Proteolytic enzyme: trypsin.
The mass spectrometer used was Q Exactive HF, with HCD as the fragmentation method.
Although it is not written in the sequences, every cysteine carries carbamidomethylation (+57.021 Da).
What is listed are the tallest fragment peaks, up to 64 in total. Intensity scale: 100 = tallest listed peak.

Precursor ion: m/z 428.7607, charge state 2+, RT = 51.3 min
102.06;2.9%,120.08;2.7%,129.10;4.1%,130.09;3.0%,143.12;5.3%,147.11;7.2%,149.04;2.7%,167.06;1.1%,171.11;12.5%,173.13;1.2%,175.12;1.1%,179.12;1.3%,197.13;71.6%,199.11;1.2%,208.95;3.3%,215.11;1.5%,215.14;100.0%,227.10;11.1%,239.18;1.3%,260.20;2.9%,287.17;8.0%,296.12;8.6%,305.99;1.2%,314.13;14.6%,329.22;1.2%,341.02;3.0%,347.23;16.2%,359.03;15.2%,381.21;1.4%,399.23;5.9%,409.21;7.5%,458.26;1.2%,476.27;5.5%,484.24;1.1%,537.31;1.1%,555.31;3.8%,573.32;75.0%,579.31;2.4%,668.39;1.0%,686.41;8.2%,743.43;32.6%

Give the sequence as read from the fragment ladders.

For the precursor at m/z 428.7607 in charge state 2+, the neutral mass is 855.507 Da.

y-ion ladder, read starting at the C-terminus, from H2O plus a proton (19.018):
y1 147.11: +128.09 = K
y2 260.20: +113.09 = L/I
y3 347.23: +87.03 = S
y4 476.27: +129.04 = E
y5 573.32: +97.05 = P
y6 686.41: +113.09 = L/I
y7 743.43: +57.02 = G
From the last y ion up to MH+: 113.08 = L/I

Record: peptide LGLPESIK, matched; mass 855.507 Da, calculated. The masses do not tell L from I, so that choice is not read from the ladders.

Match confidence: 99%
Peak assignments: 147.11 is y(1); 260.20 is y(2); 347.23 is y(3); 476.27 is y(4); 573.32 is y(5); 287.17 is y(5)++; 686.41 is y(6); 743.43 is y(7); 171.11 is b(2); 129.10 is y(1)-H2O; 130.09 is y(1)-NH3; 329.22 is y(3)-H2O; 458.26 is y(4)-H2O; 555.31 is y(5)-H2O; 579.31 is b(6)-H2O; 143.12 is a(2); 199.11 is int PE-CO; 227.10 is int PE; 296.12 is int PES-H2O; 314.13 is int PES; 102.06 is imm E